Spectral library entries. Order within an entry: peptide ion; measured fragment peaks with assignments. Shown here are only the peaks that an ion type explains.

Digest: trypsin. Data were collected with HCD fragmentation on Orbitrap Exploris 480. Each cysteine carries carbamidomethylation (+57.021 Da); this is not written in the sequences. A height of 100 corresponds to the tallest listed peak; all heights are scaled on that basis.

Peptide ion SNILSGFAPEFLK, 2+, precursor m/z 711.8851
#1 102.055 / 4 (imm E)
#2 120.081 / 28 (imm F)
#3 129.102 / 19 (y1-H2O)
#4 130.086 / 3 (y1-NH3)
#5 147.113 / 5 (y1)
#6 173.128 / 2 (LS-CO internal)
#7 174.086 / 4 (a2)
#8 185.056 / 6 (b2-NH3)
#9 199.179 / 6 (IL-CO internal)
#10 200.139 / 3 (NI-CO internal)
#11 201.123 / 4 (LS internal)
#12 202.082 / 100 (b2)
#13 227.102 / 3 (PE internal)
#14 227.175 / 3 (IL internal)
#15 228.132 / 3 (NI internal)
#16 260.196 / 3 (y2)
#17 287.171 / 8 (a3)
#18 298.141 / 2 (b3-NH3)
#19 315.165 / 49 (b3)
#20 407.263 / 4 (y3)
#21 428.249 / 5 (b4)
#22 487.250 / 3 (PEFL internal)
#23 633.359 / 28 (y5)
#24 703.369 / 4 (parent-NH3++)
#25 704.397 / 12 (y6)
#26 851.463 / 8 (y7)
#27 908.486 / 26 (y8)
#28 977.505 / 3 (y9-H2O)
#29 995.517 / 56 (y9)
#30 1108.602 / 31 (y10)
#31 1221.678 / 4 (y11)
Estimated confidence: secure